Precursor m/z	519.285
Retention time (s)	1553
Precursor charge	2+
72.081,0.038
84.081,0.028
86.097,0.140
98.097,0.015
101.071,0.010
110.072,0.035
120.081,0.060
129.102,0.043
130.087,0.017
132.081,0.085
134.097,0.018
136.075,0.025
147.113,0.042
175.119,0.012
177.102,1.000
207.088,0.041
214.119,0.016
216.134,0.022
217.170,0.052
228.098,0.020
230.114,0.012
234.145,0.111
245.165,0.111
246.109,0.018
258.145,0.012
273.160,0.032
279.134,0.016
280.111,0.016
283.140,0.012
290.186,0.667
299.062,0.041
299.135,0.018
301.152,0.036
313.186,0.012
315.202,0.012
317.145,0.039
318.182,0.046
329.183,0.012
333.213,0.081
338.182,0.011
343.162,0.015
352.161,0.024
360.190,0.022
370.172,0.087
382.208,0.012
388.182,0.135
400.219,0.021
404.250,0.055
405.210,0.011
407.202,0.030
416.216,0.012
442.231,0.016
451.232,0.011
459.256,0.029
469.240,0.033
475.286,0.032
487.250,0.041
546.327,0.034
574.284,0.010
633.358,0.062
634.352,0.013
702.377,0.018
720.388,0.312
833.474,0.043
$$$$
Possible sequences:
  [Carbamidomethyl]-FLSSAAAVSK, 90%
Modified residues: carbamidomethylation on the N-terminus | Elemental formula: C46H76N12O15 | Intensity explained: 74% | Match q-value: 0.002 | Protein: Multifunctional protein CAD (CAD, P27708) | Taxon: Homo sapiens | Neutral mass: 1036.555 Da | Order taken from the database: none
Fragment ions: 72.081 immonium V, 84.081 immonium K-NH3, 86.097 immonium L/I, 120.081 immonium F, 129.102 y(1)-H2O, 130.087 y(1)-NH3, 147.113 y(1), 177.102 a(1), 214.119 AAA internal, 216.134 y(2)-H2O, 228.098 SSA-H2O internal, 230.114 SAA internal, 234.145 y(2), 246.109 SSA internal, 258.145 AVS internal, 290.186 a(2), 301.152 SAAA internal, 313.186 AAAV internal, 315.202 y(3)-H2O, 317.145 SSAA internal, 318.182 b(2), 329.183 AAVS internal, 333.213 y(3), 404.250 y(4), 405.210 b(3), 475.286 y(5), 546.327 y(6), 633.358 y(7), 702.377 y(8)-H2O, 720.388 y(8), 833.474 y(9)

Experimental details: Species of origin: Homo sapiens. Peptides were generated by digestion with trypsin. Mass spectrometer Q Exactive, fragmentation HCD.